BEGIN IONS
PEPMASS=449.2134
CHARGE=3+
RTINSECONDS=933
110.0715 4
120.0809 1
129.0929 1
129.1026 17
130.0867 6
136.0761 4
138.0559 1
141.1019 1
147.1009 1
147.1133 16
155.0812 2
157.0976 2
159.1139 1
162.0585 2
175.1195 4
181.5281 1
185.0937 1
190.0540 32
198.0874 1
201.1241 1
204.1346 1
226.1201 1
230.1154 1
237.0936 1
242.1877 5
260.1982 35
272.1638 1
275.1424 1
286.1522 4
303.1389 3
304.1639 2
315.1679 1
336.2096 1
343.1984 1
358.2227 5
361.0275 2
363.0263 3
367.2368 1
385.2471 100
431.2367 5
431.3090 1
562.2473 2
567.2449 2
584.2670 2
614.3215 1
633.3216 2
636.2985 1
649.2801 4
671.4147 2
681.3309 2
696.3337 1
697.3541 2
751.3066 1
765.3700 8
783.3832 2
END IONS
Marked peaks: 175.1195 is y1, 286.1522 is y2-H2O, 304.1639 is y2, 562.2473 is y4, 567.2449 is b5-NH3, 584.2670 is b5, 649.2801 is y5, 697.3541 is b6
First choice: KPDENLSEEER [good]
Theoretical neutral mass: 1344.6157 Da | Precursor mass error: +2.0 ppm | Matched intensity: 7% | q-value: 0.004 | From protein: Hsp90 co-chaperone Cdc37 (Cdc37, Q24276) | Measured neutral mass: 1344.618 Da | Order not fixed by the main ion series: K1-N5

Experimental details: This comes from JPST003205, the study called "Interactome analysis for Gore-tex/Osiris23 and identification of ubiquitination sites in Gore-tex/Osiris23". The analysed material came from Drosophila melanogaster. Recorded for this sample: strain: Schneider 2 (S2) cells; material: cultured cells; medium: Sf-900II serum-free medium. The protease used was trypsin.